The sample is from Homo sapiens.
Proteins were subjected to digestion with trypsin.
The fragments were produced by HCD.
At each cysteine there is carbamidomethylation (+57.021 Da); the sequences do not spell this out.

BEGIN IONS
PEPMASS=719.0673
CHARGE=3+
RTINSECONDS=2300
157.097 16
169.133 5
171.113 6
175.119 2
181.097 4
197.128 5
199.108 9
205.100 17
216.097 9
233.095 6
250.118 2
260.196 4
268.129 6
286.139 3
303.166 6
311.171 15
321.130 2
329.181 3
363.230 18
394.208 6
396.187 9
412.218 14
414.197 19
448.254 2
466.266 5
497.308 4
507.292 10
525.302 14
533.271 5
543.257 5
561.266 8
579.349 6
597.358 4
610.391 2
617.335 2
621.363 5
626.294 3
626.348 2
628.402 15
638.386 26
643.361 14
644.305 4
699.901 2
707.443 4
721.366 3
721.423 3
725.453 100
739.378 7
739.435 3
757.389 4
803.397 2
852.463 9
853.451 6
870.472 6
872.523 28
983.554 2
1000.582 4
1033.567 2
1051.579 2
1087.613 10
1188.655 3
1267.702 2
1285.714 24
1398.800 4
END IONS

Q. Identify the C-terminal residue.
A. Lysine, i.e. K.

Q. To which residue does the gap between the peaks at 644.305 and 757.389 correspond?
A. Delta = 113.084; match: leucine or isoleucine (L/I) (residue mass 113.084).

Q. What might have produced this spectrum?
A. TMPVNTIIPTSQFPPASILK [0.99]

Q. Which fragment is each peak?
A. 169.133 -> int(PV-CO); 171.113 -> int(PT-CO); 181.097 -> int(PT-H2O); 197.128 -> int(PV); 199.108 -> int(PT); 205.100 -> a(2); 216.097 -> int(NT); 233.095 -> b(2); 260.196 -> y(2); 268.129 -> int(PTS-H2O); 286.139 -> int(PTS); 311.171 -> int(PVN); 329.181 -> int(NTI); 363.230 -> y(7)²⁺; 412.218 -> int(PVNT); 414.197 -> int(PTSQ); 466.266 -> int(PPASI); 525.302 -> int(PVNTI); 543.257 -> b(5); 561.266 -> int(PTSQF); 579.349 -> int(PPASIL); 610.391 -> y(6)-H2O; 626.294 -> b(6)-H2O; 628.402 -> y(6); 638.386 -> int(PVNTII); 643.361 -> y(12)²⁺; 644.305 -> b(6); 699.901 -> y(13)²⁺; 707.443 -> y(7)-H2O; 725.453 -> y(7); 739.378 -> b(7)-H2O; 757.389 -> b(7); 852.463 -> b(8)-H2O; 853.451 -> b(8)-NH3; 870.472 -> b(8); 872.523 -> y(8); 983.554 -> y(9)-NH3; 1000.582 -> y(9); 1087.613 -> y(10); 1188.655 -> y(11); 1267.702 -> y(12)-H2O; 1285.714 -> y(12); 1398.800 -> y(13)

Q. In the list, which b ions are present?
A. b2, b5, b6, b7 and b8.